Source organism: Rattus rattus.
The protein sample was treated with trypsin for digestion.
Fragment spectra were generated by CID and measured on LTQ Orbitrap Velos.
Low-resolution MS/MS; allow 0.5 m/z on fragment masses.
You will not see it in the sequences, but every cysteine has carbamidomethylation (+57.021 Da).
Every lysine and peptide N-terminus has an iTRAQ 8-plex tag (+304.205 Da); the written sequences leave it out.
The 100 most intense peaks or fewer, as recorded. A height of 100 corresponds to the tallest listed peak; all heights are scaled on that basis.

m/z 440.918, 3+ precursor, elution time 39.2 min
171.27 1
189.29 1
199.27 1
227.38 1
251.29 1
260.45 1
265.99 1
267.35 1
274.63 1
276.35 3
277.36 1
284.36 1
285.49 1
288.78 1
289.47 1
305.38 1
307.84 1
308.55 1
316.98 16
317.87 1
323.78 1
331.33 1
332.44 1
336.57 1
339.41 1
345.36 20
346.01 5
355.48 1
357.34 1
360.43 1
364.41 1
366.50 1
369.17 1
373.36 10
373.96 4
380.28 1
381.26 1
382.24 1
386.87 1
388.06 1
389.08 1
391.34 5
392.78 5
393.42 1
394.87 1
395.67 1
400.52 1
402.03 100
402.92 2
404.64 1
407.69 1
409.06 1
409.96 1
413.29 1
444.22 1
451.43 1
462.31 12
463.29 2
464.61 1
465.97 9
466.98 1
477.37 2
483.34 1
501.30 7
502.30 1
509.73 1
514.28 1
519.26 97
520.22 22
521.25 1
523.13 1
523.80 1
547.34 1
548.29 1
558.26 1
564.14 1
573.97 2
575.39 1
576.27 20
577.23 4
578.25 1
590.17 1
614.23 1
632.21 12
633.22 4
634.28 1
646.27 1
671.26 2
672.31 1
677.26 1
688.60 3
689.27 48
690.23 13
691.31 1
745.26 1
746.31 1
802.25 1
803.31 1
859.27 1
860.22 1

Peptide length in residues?
Peptide length = 10 residues.

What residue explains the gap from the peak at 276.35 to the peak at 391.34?
The step is 114.99; aspartate (D) has residue mass 115.03 and matches it.

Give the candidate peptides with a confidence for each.
DGVILGADTR (0.95)

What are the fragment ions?
y2 = 276.35; y3 = 391.34; y4 = 462.31; y5 = 519.26; y6 = 632.21; y6++ = 316.98; y7++ = 373.36; b3 = 576.27; b4 = 689.27; b4++ = 345.36; b5++ = 402.03; b7++ = 465.97; b9++ = 573.97; y5-H2O = 501.30; b5-H2O++ = 392.78; y4 iso1 = 463.29; y5-H2O iso1 = 502.30; y5 iso1 = 520.22; b3 iso1 = 577.23; y6 iso1 = 633.22; b4 iso1 = 690.23

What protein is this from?
Proteasome subunit beta type-10 (Psmb10, Q4KM35, Rattus norvegicus), residues 49 to 58.

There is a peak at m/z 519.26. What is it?
The peak at m/z 519.26 comes from y5, that is, the last 5 residues (GADTR), charge 1+.